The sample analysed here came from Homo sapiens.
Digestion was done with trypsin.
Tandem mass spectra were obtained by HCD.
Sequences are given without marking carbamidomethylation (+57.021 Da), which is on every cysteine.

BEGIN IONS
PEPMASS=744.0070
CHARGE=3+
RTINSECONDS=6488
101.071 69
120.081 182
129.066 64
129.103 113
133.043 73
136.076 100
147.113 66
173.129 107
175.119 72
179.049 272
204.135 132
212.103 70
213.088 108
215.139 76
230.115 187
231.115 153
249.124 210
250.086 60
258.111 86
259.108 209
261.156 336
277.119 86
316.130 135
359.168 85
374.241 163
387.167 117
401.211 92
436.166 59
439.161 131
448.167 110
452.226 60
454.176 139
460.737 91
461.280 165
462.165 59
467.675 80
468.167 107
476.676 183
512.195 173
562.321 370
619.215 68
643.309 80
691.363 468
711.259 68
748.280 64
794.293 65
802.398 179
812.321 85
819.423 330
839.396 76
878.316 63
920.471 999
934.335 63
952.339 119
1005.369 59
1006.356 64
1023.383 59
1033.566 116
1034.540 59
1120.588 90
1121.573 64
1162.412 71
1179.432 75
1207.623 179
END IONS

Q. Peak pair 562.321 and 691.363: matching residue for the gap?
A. They sit 129.042 apart, and that matches glutamate (E) (residue mass 129.043).

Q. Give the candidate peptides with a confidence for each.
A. EFGANDNM(ox)GASSITQETSLGGK, probability 99%

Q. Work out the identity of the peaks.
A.
| m/z | ion |
|---|---|
| 101.071 | Q immonium |
| 120.081 | F immonium |
| 129.066 | internal GA |
| 129.103 | y1-H2O |
| 147.113 | y1 |
| 204.135 | y2 |
| 212.103 | internal TQ-H2O |
| 215.139 | internal IT |
| 230.115 | internal TQ |
| 249.124 | a2 |
| 258.111 | internal QE |
| 259.108 | b2-H2O |
| 261.156 | y3 |
| 277.119 | b2 |
| 316.130 | b3-H2O |
| 374.241 | y4 |
| 387.167 | b4-H2O |
| 401.211 | y8-H2O++ |
| 452.226 | y9-NH3++ |
| 460.737 | y9++ |
| 562.321 | y6 |
| 691.363 | y7 |
| 802.398 | y8-NH3 |
| 819.423 | y8 |
| 920.471 | y9 |
| 934.335 | b9-H2O |
| 1005.369 | b10-H2O |
| 1006.356 | b10-NH3 |
| 1023.383 | b10 |
| 1120.588 | y11 |
| 1179.432 | b12-H2O |
| 1207.623 | y12 |

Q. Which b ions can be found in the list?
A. b2 and b10.

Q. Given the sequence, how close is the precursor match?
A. The mass error is +6.1 ppm, as the calculated m/z is 744.0025.

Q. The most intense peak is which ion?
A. m/z 920.471: y9, the last 9 residues (TQETSLGGK), charge 1+.